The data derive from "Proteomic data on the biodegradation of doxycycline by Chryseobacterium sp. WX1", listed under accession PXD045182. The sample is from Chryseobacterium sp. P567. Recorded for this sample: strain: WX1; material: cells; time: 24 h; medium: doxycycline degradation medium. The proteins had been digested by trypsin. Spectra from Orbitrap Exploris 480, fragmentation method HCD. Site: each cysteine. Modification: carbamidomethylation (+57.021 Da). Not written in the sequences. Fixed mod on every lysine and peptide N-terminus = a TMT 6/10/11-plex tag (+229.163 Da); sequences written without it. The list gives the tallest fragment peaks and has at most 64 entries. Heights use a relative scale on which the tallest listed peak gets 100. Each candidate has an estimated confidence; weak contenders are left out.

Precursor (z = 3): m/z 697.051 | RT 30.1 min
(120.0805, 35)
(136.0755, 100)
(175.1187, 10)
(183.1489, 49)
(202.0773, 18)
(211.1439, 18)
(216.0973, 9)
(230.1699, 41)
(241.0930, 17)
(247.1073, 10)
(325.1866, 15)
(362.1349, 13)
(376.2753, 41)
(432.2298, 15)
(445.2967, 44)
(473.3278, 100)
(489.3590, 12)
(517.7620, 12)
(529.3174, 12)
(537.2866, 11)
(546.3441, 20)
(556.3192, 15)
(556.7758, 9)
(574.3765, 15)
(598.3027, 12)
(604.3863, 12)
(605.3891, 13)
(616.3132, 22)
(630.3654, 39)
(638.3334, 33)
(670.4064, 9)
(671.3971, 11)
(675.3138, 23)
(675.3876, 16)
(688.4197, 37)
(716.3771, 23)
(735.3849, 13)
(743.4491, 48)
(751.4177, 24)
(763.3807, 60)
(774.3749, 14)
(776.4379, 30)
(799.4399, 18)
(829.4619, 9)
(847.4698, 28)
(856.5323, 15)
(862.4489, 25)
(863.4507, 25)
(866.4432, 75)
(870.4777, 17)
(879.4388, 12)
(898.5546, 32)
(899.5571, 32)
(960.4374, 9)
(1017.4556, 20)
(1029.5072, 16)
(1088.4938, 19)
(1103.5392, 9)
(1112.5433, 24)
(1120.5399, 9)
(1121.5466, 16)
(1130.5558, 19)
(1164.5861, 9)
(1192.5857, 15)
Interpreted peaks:
376.2753: y(1) +K
473.3278: y(2) +P
574.3765: y(3) +T
688.4197: y(4) +N
898.5546: y(6) +PI
829.4619: y(14)++
432.2298: b(2) +DS
616.3132: b(4) +PS
763.3807: b(5) +F
862.4489: b(6) +V
1120.5399: b(9) +NGS
670.4064: y(4)-H2O
671.3971: y(4)-NH3
598.3027: b(4)-H2O
735.3849: a(5)
216.0973: GSA internal
325.1866: PIN internal
120.0805: imm F
230.1699: tag ion
863.4507: b(6) M+1
899.5571: y(6) M+1
Peptide call: DSPSFVNGSAPINTPK
Match confidence: high
Molecular formula: C87[13C]8H151N21[15N]2O29; Order not fixed by the main ion series: D1-S2, P3-S4, N7-S9, P11-I12